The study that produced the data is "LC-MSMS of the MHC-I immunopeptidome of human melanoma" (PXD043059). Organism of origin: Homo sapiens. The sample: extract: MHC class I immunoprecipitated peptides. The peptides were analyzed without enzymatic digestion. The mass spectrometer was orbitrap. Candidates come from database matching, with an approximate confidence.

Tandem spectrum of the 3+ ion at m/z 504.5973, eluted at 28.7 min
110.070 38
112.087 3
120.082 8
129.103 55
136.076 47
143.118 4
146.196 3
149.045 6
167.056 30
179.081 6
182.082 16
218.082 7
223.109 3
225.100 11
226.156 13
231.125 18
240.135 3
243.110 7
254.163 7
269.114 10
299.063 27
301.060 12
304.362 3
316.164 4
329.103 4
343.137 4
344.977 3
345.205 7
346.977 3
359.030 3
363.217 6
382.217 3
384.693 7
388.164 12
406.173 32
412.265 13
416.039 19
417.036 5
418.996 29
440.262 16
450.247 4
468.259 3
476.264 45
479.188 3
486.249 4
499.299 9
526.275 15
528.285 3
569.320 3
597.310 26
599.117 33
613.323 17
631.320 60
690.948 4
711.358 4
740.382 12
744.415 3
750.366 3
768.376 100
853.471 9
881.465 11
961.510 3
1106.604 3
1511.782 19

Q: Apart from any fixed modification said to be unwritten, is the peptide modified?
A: No, none.

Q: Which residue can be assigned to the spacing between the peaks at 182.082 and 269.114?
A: The match is serine (S): gap 87.032, residue mass 87.032.

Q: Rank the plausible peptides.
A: RPQSGANGLPKHSY
P(correct): 99%
Also possible: none in contention

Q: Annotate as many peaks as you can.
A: imm(H) (110.070); imm(R-NH3) (112.087); imm(Y) (136.076); y1 (182.082); HS internal (225.100); PK internal (226.156); GAN internal (243.110); b2 (254.163); y2 (269.114); y5(2+) (316.164); PKH internal (363.217); b3 (382.217); b8(2+) (384.693); y3-H2O (388.164); y3 (406.173); PKHS internal (450.247); b5 (526.275); a6 (569.320); b6 (597.310); b12-H2O(2+) (613.323); y5 (631.320); b7 (711.358); a8 (740.382); y6 (744.415); b8-H2O (750.366); b8 (768.376); a9 (853.471); b9 (881.465); b11 (1106.604); precursor (1511.782)

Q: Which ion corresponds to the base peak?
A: m/z 768.376 is identified as b8, representing the first 8 residues (RPQSGANG), charge 1+.

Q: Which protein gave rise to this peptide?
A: Sarcoplasmic/endoplasmic reticulum calcium ATPase regulator ARLN (ARLN, Q8WVX3), residues 31 to 44.